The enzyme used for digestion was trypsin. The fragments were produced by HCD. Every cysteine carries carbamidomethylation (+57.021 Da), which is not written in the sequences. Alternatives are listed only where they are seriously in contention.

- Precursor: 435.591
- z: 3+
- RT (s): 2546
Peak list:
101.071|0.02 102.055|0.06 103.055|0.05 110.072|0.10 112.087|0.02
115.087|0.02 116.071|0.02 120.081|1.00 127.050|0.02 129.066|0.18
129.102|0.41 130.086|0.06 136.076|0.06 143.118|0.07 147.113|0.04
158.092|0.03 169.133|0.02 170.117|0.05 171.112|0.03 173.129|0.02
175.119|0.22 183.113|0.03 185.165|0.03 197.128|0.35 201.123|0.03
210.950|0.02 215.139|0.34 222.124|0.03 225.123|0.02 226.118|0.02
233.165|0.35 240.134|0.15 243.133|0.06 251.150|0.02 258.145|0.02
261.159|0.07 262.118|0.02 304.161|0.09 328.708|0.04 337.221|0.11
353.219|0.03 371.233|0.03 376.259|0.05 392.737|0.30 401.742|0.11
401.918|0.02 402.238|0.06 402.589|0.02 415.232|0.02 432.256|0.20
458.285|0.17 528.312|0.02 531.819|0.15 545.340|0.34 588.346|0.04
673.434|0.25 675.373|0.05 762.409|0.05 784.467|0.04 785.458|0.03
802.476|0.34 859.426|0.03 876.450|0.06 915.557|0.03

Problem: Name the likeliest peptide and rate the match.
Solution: EIFIEKLKER [99%]

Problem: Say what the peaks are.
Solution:
- a1, 102.055
- R-NH3 immonium, 112.087
- F immonium, 120.081
- y1-NH3, 158.092
- y1, 175.119
- a2, 215.139
- b2-H2O, 225.123
- int. IF-CO, 233.165
- int. EK-H2O, 240.134
- b2, 243.133
- int. EK, 258.145
- int. IF, 261.159
- y2, 304.161
- y5-NH3++, 328.708
- y5++, 337.221
- y6-H2O++, 392.737
- y6++, 401.742
- y3-NH3, 415.232
- y3, 432.256
- y7++, 458.285
- y4-NH3, 528.312
- y8++, 531.819
- y4, 545.340
- y5, 673.434
- y6-H2O, 784.467
- y6-NH3, 785.458
- y6, 802.476
- y7, 915.557